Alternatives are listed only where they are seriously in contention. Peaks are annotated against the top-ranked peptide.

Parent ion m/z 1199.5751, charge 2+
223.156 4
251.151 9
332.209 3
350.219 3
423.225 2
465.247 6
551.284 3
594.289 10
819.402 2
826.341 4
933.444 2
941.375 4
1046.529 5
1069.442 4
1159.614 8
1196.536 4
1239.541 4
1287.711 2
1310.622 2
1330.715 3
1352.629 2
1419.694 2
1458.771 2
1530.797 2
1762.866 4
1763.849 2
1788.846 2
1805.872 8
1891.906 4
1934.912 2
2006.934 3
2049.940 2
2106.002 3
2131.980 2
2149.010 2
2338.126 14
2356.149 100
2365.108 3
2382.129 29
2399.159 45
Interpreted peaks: 423.225 y3; 551.284 y4; 826.341 y6; 1239.541 y9; 1352.629 y10; 251.151 b2; 350.219 b3; 465.247 b4; 594.289 b5; 819.402 b7; 933.444 b8; 1046.529 b9; 1159.614 b10; 1330.715 b11; 1458.771 b12; 332.209 b3-H2O; 223.156 a2
Top hit: HLVDEPQNLIK[+43.0058]QNC[+57.0215]DQFEK (confidence 0.90)
Modified residues: carbamylation on K11 and carbamidomethylation on C14 | Theoretical neutral mass: 2397.1383 Da | Mass error: -1.1 ppm | Explained intensity: 22% | Cleavages seen: 13 of 18 | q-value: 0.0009 | Order not fixed by the main ion series: H1-L2, P6-Q7, C14-D15, F17-K19

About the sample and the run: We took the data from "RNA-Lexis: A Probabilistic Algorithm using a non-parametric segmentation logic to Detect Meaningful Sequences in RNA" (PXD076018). Sample from Homo sapiens. Proteins were cut into peptides with trypsin. Instrument: Orbitrap Exploris 480. Note that fragments of known charge are reported as if singly charged.